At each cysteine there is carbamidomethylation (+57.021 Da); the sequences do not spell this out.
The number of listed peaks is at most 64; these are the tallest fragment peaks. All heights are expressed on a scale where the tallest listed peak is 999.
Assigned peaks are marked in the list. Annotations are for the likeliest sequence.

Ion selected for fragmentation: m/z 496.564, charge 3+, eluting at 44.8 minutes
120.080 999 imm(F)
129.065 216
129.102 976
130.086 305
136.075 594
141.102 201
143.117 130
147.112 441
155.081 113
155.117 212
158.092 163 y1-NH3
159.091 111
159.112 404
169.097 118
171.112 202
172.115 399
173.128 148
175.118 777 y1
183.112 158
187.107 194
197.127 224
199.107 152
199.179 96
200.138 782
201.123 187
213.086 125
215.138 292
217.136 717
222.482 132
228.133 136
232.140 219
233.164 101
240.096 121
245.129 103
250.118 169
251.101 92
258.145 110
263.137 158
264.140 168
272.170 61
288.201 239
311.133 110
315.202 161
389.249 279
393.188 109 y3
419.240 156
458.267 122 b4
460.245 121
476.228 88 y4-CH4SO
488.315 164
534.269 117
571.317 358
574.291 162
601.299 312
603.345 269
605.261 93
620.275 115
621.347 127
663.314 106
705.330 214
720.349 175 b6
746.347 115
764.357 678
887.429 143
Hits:
1. KLSEFDVEM(+15.99)SMR: 85%
2. none of these: 15%
Intensity explained: 16%
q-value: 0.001

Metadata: The biological material was derived from Mus musculus. Conditions of this sample: material: male germ cells; fraction: fraction 1. Protease for the digest: trypsin. Mass spectrometer: Q Exactive HF. Fragmentation method: HCD.